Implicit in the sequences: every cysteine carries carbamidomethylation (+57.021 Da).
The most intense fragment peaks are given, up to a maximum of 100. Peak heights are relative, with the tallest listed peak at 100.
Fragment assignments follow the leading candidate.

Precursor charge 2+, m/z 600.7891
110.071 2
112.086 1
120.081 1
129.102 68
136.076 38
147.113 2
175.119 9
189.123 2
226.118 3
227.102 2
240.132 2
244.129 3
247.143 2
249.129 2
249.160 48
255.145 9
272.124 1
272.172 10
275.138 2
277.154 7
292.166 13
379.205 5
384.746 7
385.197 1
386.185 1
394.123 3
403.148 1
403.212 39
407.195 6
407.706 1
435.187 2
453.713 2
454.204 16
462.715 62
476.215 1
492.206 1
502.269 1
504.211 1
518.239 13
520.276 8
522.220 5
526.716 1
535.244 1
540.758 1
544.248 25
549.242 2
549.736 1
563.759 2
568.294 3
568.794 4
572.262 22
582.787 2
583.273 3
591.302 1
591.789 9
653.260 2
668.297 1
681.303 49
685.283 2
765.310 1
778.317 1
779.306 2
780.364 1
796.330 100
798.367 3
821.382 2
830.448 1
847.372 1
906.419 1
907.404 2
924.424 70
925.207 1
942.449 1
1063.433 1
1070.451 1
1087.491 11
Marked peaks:
175.119: y1 +R
272.172: y2 +P
403.212: y3 +M
518.239: y4 +D
681.303: y5 +Y
796.330: y6 +D
924.424: y7 +K
462.715: y7++
1087.491: y8 +Y
544.248: y8++
277.154: b2 +LY
520.276: b4 +KD
798.367: b6 +YD
255.145: y2-NH3
386.185: y3-NH3
778.317: y6-H2O
779.306: y6-NH3
906.419: y7-H2O
907.404: y7-NH3
453.713: y7-H2O++
454.204: y7-NH3++
535.244: y8-H2O++
502.269: b4-H2O
780.364: b6-H2O
249.160: a2
591.789: prec-H2O++
244.129: int(KD)
292.166: int(YK)
394.123: int(DYD)
407.195: int(YKD)
522.220: int(KDYD)
112.086: immonium R-NH3
136.076: immonium Y
First choice: LYKDYDMPR 0.99
Molecular formula: C54H81N13O16S
Calculated mass: 1199.5645 Da
Mass error: -0.7 ppm
Observed mass: 1199.564 Da

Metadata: The sample: run type: standard. Dissociation method: HCD. No biological sample was used; the peptides were synthesised.